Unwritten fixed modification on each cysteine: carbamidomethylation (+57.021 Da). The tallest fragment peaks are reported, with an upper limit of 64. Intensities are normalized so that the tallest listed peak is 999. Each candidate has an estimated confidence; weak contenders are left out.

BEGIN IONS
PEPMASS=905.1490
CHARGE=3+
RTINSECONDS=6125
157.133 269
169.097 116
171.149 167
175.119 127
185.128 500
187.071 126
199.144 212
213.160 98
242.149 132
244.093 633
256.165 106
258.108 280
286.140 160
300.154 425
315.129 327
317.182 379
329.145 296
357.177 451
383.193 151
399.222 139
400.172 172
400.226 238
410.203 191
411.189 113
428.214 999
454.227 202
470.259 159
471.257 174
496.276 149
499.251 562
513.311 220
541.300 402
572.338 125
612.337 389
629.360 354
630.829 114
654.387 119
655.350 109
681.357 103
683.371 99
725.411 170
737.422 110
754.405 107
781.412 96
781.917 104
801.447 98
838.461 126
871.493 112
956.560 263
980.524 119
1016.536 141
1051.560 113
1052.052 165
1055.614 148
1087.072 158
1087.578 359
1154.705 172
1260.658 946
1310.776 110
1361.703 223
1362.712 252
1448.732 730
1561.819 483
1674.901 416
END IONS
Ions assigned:
* 572.338 = y6+
* 629.360 = y7+
* 871.493 = y9+
* 1260.658 = y12+
* 630.829 = y12++
* 1361.703 = y13+
* 681.357 = y13++
* 1448.732 = y14+
* 1561.819 = y15+
* 781.412 = y15++
* 1674.901 = y16+
* 980.524 = y19++
* 1051.560 = y21++
* 1087.072 = y22++
* 185.128 = b2+
* 300.154 = b3+
* 428.214 = b4+
* 541.300 = b5+
* 612.337 = b6+
* 683.371 = b7+
* 754.405 = b8+
* 1016.536 = y10-H2O+
* 410.203 = b4-H2O+
* 411.189 = b4-NH3+
* 157.133 = a2+
* 187.071 = int. AD
* 213.160 = int. VI
* 242.149 = int. QI
* 244.093 = int. DQ
* 256.165 = int. IAA
* 258.108 = int. AAD
* 286.140 = int. DAV
* 315.129 = int. ADQ
* 329.145 = int. AAAD
* 357.177 = int. DQI
* 399.222 = int. DAVI
* 781.917 = y15++ iso1
* 1052.052 = y21++ iso1
* 1087.578 = y22++ iso1
* 1362.712 = y13+ iso1
ID: LADQIAAADAVIISTPEYNKGPSGALK [0.99]
Modified residues: none | Precursor error: -3.0 ppm | Cleavages seen: 15 of 26 | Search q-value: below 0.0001 | Source protein: NADPH-dependent FMN reductase domain protein (SPO3573, Q5LMJ0) | Observed mass: 2712.425 Da

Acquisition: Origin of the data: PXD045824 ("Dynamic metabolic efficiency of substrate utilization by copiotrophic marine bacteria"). Species listed for the study: Alteromonas macleodii and Ruegeria pomeroyi DSS-3. Sample details: strain: DSS-3; material: cells; medium: acetate. Digestion was done with trypsin. Acquired on Orbitrap Fusion.